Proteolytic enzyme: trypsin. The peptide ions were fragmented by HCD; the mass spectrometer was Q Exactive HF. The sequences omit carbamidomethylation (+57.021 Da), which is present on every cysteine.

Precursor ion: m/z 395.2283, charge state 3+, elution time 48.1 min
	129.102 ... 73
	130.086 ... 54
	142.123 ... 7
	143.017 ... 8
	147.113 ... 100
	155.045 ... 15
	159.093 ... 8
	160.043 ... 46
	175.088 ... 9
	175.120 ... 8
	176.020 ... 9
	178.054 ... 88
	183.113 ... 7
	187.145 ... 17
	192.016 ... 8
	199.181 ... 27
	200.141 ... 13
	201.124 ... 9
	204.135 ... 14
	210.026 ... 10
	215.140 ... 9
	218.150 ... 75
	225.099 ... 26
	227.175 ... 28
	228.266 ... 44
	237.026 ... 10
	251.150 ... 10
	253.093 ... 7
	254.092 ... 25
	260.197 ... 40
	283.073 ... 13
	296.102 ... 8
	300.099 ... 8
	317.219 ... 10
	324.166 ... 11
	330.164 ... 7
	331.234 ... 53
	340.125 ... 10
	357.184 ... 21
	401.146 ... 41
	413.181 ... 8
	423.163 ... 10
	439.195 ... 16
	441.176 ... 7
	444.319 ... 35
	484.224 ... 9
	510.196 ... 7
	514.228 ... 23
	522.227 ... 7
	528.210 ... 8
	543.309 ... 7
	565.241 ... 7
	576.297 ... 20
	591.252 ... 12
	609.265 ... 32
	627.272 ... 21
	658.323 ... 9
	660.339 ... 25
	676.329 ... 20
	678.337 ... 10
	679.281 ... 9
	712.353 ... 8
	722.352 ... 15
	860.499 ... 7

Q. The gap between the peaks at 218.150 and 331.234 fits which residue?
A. The gap amounts to 113.084; the matching residue is leucine or isoleucine (L/I) at residue mass 113.084.

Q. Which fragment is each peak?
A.
- y1, 147.113
- y2, 218.150
- y3, 331.234
- y4, 444.319
- y8, 860.499
- b3, 324.166
- b4, 439.195
- b6, 627.272
- y1-H2O, 129.102
- y1-NH3, 130.086
- y2-H2O, 200.141
- y2-NH3, 201.124
- b5-H2O, 522.227
- b6-H2O, 609.265
- b7-H2O, 722.352
- int(SHD), 340.125
- int(SHDT), 441.176

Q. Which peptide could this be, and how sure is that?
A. VSHDTSLLLAK
ID confidence: 99%

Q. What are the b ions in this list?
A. b3, b4 and b6.

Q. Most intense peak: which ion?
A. It is y1 at m/z 147.113: the last residue (K), charge 1+.